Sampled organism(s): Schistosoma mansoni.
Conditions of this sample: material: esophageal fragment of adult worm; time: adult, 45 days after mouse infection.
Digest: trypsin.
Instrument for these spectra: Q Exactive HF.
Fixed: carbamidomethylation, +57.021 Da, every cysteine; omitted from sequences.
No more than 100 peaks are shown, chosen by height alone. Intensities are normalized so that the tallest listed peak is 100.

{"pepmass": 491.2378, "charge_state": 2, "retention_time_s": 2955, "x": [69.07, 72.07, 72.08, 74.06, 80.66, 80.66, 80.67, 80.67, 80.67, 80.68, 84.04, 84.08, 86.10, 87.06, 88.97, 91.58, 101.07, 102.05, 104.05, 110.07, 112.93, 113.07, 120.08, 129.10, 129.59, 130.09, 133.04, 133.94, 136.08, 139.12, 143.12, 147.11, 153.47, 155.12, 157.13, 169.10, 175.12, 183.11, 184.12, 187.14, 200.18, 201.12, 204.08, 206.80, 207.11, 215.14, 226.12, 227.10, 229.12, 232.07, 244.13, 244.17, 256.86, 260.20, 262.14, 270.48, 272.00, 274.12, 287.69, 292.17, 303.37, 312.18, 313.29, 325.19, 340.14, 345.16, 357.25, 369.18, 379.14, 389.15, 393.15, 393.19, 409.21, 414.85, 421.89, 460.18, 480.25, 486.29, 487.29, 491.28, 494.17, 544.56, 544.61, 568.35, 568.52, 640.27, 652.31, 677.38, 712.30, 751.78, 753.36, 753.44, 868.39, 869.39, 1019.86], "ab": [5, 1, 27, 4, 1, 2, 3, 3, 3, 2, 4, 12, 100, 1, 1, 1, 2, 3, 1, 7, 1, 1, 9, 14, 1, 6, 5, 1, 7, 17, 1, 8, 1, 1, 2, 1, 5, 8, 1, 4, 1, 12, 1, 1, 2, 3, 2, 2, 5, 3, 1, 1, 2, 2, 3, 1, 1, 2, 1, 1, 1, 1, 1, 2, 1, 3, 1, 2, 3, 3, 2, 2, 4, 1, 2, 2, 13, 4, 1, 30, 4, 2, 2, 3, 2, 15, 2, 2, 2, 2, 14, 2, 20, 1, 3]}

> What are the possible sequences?
IDICAFDK, very strong, 99%

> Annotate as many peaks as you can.
mz,ion
84.08,imm. K-NH3
86.10,imm. L/I
120.08,imm. F
129.10,y1-H2O
130.09,y1-NH3
133.04,imm. C(cam)
147.11,y1
201.12,a2
204.08,internal-CA-CO
229.12,b2
232.07,internal-CA
244.13,y2-H2O
262.14,y2
274.12,internal-IC
345.16,internal-ICA
379.14,internal-CAF
389.15,internal-DIC
409.21,y3
460.18,internal-DICA
480.25,y4
494.17,internal-CAFD
640.27,y5
753.36,y6
868.39,y7
869.39,y7 13C

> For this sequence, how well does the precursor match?
Against the calculated m/z of 491.2391, the error is -2.7 ppm.

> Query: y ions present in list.
y1, y2, y3, y4, y5, y6 and y7.